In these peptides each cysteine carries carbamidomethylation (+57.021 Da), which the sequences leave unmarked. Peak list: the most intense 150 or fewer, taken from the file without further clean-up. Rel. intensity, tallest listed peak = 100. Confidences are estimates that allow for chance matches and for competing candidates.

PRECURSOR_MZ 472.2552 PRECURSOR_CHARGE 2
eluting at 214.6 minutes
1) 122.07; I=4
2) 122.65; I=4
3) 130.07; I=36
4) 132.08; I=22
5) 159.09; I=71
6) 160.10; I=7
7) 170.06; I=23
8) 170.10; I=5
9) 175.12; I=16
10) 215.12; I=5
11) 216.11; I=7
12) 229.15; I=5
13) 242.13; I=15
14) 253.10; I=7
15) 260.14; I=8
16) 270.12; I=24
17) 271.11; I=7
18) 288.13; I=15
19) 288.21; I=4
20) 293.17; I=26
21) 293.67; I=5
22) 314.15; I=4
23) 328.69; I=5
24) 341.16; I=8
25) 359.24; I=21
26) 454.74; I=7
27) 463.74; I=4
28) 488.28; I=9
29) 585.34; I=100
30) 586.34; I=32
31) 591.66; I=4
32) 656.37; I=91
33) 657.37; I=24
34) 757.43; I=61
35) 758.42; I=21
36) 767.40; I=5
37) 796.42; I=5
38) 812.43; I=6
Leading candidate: WTAPEAIR - 0.50; alternatively WTAPEALR - 0.50
Leucine and isoleucine cannot be told apart here.
What each peak is, taking the likeliest candidate: 159.09 -> imm W; 160.10 -> imm W M+1; 175.12 -> y1; 260.14 -> a2; 270.12 -> b2-H2O; 288.13 -> b2; 288.21 -> y2; 293.17 -> y5^2; 293.67 -> y5^2 M+1; 328.69 -> y6^2; 341.16 -> b3-H2O; 359.24 -> y3; 463.74 -> precursor-NH3^2; 488.28 -> y4; 585.34 -> y5; 586.34 -> y5 M+1; 656.37 -> y6; 657.37 -> y6 M+1; 757.43 -> y7; 758.42 -> y7 M+1

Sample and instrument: The origin of the sample is Homo sapiens. The sample: extract: multidrug inhibitor bead kinase enrichment; method: 2 m monolithic silica-C18 column, Q Exactive. The digestion used trypsin. The peptide ions were fragmented by HCD.